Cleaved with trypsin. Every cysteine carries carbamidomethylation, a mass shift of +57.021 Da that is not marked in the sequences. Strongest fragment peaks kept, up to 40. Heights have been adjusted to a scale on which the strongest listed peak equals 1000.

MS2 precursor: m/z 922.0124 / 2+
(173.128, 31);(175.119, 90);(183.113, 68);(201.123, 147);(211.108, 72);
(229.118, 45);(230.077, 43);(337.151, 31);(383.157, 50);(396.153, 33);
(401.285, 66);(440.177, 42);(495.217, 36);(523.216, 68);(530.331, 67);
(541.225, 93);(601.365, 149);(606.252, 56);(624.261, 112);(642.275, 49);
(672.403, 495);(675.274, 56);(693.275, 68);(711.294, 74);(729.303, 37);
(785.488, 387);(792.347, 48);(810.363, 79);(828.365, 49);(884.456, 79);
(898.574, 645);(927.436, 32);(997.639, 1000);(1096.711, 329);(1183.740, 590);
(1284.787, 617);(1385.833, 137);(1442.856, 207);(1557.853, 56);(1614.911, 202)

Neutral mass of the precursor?
Take the m/z, subtract 1.00728, multiply what remains by 2, and you get 1842.010 Da.

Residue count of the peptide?
Peptide length = 18 residues.

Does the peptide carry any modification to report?
Nope.

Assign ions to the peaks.
  175.119 y1 +R
  401.285 y3 +LL
  530.331 y4 +E
  601.365 y5 +A
  672.403 y6 +A
  785.488 y7 +I
  898.574 y8 +L
  997.639 y9 +V
  1096.711 y10 +V
  1183.740 y11 +S
  1284.787 y12 +T
  1385.833 y13 +T
  1442.856 y14 +G
  1614.911 y16 +GD
  229.118 b2 +EV
  211.108 b2-H2O
  383.157 b4-H2O
  440.177 b5-H2O
  541.225 b6-H2O
  642.275 b7-H2O
  729.303 b8-H2O
  828.365 b9-H2O
  927.436 b10-H2O
  201.123 a2
  230.077 internal GDG

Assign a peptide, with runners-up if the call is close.
EVGDGTTSVVLIAAELLR
P(correct): 0.99

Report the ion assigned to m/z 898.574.
mz=898.574; ion=y8; description=the last 8 residues (LIAAELLR), charge 1+

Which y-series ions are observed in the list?
y1, y3, y4, y5, y6, y7, y8, y9, y10, y11, y12, y13, y14 and y16.

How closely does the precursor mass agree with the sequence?
m/z calculated: 922.0122. Resulting error: +0.2 ppm.

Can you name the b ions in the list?
b2.